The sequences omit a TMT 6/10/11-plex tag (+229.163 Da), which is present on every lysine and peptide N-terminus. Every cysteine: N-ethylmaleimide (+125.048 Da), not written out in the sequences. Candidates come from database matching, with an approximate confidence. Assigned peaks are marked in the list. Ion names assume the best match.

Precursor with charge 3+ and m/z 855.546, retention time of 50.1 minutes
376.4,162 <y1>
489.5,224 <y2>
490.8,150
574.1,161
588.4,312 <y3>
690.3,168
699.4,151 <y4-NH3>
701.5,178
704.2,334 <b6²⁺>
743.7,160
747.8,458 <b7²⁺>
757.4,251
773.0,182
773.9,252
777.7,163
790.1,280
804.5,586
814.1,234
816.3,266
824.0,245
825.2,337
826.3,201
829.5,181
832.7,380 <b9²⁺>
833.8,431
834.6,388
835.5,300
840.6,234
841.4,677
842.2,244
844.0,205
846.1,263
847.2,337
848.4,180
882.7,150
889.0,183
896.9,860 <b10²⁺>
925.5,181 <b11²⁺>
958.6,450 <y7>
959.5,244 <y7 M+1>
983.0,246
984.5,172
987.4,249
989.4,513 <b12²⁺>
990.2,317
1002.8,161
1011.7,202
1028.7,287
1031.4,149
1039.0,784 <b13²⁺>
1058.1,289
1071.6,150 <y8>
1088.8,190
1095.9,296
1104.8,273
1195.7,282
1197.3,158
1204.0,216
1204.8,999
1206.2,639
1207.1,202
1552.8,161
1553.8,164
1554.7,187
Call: KKPFAFSLGQGQVIK
Conf.: 0.99
Chemical formula: C110[13C]16H206N24[15N]4O27 | Calculated mass: 2563.6025 Da | Explained intensity: 28% | Bond coverage: 9 of 14 | Protein: Peptidyl-prolyl cis-trans isomerase FKBP5 (Fkbp5, Q64378) | Position in protein: 74-88 | Organism: Mus musculus | Order not shown by the fragments: K1-F6

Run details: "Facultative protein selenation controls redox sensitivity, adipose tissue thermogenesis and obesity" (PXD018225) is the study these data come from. Biological source: Mus musculus. Proteins were subjected to digestion with trypsin. Tandem mass spectra were obtained on LTQ Orbitrap Velos by means of CID fragmentation. The fragment scans are low resolution (about ±0.5 m/z).